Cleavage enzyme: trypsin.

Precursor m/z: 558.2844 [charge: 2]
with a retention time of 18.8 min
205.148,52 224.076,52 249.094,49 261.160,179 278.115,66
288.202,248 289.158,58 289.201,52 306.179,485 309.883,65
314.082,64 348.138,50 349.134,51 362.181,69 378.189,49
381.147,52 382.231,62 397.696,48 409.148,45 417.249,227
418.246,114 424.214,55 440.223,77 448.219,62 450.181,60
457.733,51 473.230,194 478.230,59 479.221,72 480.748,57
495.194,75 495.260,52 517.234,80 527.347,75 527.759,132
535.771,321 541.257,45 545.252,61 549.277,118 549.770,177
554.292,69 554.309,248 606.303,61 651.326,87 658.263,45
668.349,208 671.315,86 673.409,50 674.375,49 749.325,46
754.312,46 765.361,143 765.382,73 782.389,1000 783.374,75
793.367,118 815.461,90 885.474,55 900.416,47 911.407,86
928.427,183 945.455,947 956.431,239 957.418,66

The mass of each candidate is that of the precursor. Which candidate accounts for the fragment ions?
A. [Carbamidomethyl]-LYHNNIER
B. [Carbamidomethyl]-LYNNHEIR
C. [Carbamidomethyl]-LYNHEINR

Option B.

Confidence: 90%
Assignments: [(782.389, "y6"), (945.455, "y7"), (306.179, "a2"), (554.309, "y4"), (288.202, "y2"), (417.249, "y3"), (668.349, "y5"), (473.230, "y7++"), (928.427, "y7-NH3"), (549.770, "precursor-NH3++"), (765.361, "y6-NH3"), (549.277, "precursor-H2O++"), (651.326, "y5-NH3"), (495.194, "NNHE internal"), (278.115, "YN internal"), (448.219, "b3")]